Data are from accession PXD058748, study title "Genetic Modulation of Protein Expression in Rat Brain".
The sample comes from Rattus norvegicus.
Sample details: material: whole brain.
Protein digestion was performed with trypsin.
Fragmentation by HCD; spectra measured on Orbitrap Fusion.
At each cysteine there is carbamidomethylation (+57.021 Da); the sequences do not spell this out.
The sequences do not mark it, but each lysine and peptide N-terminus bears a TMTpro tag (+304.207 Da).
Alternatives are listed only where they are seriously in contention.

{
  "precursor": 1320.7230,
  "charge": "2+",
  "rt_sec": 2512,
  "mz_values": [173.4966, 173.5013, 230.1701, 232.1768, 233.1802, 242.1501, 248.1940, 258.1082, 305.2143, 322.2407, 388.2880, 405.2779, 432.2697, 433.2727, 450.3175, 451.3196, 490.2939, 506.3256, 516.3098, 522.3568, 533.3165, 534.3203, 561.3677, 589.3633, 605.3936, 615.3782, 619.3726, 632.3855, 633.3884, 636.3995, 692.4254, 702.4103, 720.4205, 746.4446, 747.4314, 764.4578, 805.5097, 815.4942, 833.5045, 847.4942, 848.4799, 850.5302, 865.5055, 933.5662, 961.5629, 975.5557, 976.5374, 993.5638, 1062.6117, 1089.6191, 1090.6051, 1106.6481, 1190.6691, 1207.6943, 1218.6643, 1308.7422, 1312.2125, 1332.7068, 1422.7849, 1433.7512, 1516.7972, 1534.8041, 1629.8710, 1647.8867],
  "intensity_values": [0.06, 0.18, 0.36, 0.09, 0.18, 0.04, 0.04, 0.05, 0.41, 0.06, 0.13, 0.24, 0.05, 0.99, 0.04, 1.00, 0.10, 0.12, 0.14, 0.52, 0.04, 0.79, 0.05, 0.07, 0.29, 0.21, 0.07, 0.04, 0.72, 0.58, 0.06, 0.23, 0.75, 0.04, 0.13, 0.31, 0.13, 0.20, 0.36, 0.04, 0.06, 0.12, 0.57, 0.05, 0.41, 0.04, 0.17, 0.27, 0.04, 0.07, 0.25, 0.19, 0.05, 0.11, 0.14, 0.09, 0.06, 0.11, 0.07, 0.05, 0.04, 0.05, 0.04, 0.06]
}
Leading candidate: QTVSLQEQNTTLQTQNAK
Confidence in the match: 99%
Modifications: only the fixed ones; Formula: C99[13C]14H192N28[15N]4O39; Mass error: -2.3 ppm; Order taken from the database: none
Annotated peaks:
y(1)+ 451.32
b(1)+ 433.27
b(2)+ 534.32
b(4)+ 720.42
b(3)+ 633.39
y(3)+ 636.40
y(5)+ 865.51
y(2)+ 522.36
b(6)+ 961.56
intact tag 305.21
b(5)+ 833.50
y(4)+ 764.46
a(3)+ 605.39
y(6)+ 993.56
b(7)+ 1090.61
a(1)+ 405.28
b(4)-H2O+ 702.41
b(3)-H2O+ 615.38
b(5)-H2O+ 815.49
y(7)+ 1106.65
y(6)-NH3+ 976.54
b(8)+ 1218.66
b(2)-H2O+ 516.31
a(5)+ 805.51
y(4)-NH3+ 747.43
a(2)+ 506.33
b(9)+ 1332.71
y(8)+ 1207.69
y(9)+ 1308.74
y(3)-NH3+ 619.37
y(7)-NH3+ 1089.62
y(10)+ 1422.78
parent-NH3++ 1312.21
a(4)+ 692.43
b(12)+ 1647.89
y(5)-NH3+ 848.48
b(11)+ 1534.80
y(8)-NH3+ 1190.67
a(6)+ 933.57
b(10)+ 1433.75
internal QE 258.11
internal LQ 242.15
y(5)-H2O+ 847.49
y(4)-H2O+ 746.44
b(11)-H2O+ 1516.80
b(12)-H2O+ 1629.87
a(7)+ 1062.61
y(6)-H2O+ 975.56